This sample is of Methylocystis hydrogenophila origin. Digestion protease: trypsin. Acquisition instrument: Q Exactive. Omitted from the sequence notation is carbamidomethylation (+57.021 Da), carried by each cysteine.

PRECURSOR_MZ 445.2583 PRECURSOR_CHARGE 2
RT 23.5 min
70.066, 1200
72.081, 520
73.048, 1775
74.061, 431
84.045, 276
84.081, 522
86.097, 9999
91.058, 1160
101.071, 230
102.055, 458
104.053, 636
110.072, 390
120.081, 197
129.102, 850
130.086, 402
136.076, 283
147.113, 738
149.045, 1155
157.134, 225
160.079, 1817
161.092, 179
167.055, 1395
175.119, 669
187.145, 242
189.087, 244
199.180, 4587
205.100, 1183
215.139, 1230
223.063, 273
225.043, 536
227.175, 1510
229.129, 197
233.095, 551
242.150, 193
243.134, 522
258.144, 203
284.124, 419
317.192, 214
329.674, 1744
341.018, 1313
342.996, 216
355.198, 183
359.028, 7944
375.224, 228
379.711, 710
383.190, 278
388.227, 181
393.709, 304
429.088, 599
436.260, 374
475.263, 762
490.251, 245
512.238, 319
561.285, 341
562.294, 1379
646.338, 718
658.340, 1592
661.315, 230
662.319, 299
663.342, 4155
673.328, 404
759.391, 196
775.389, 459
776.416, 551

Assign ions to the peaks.
y1 = 175.119 | y3 = 317.192 | y4 = 388.227 | y5 = 475.263 | y6 = 562.294 | y7 = 663.342 | y8 = 776.416 | b2 = 227.175 | y2-NH3 = 229.129 | y8-NH3 = 759.391 | y8-H2O++ = 379.711 | a2 = 199.180 | precursor-H2O++ = 436.260 | int(TS-CO) = 161.092 | int(LT-CO) = 187.145 | int(TS) = 189.087 | int(LT) = 215.139 | Imm-T = 74.061 | Imm-L/I = 86.097

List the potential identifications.
LLTSSAAAR
Confidence: 0.99